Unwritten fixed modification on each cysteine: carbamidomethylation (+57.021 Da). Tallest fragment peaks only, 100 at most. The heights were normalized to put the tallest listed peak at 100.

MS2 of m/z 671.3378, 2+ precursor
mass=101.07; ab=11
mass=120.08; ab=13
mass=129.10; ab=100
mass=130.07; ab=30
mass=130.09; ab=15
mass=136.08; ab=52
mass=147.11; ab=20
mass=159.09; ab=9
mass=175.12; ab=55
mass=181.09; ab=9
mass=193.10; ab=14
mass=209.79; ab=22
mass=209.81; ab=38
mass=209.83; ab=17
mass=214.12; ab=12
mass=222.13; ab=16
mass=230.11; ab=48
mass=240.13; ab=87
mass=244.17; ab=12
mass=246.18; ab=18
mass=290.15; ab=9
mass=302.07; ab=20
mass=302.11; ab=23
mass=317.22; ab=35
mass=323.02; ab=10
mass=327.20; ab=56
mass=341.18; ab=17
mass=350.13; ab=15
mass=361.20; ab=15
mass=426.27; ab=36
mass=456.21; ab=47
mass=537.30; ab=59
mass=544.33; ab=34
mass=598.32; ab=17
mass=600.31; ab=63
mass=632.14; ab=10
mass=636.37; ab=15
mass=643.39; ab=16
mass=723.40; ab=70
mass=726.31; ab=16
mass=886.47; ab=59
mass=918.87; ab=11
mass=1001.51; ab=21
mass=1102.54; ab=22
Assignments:
147.11	y1+
317.22	y3+
537.30	y5+
636.37	y6+
723.40	y7+
886.47	y8+
1102.54	y10+
240.13	b2+
341.18	b3+
456.21	b4+
129.10	y1-H2O+
130.09	y1-NH3+
222.13	b2-H2O+
101.07	Imm-Q
136.08	Imm-Y
Suggested sequence: (pyro)-QKTDYSVGYGLK (almost certain)
Chemical formula: C61H92N14O20
Share of listed intensity explained: 48%
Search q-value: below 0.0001
Source protein: Glycerol phosphate lipoteichoic acid synthase (BSQ49_08720, A0A3S6QQC5)
Taxon: Liquorilactobacillus hordei
Order not fixed by the main ion series: Q1-K2, G8-Y9, G10-L11

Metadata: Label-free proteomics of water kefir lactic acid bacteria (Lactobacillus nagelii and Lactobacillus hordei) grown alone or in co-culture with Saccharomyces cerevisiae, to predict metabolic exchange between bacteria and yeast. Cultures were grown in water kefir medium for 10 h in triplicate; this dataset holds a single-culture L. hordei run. Experimental condition: organism: Liquorilactobacillus hordei; strain: TMW 1.1822; material: whole culture cells; treatment: none (single culture); time: 10 hour; medium: water kefir medium. Protein cleavage by trypsin. The measurements used Q Exactive HF as the mass spectrometer and HCD for fragmentation.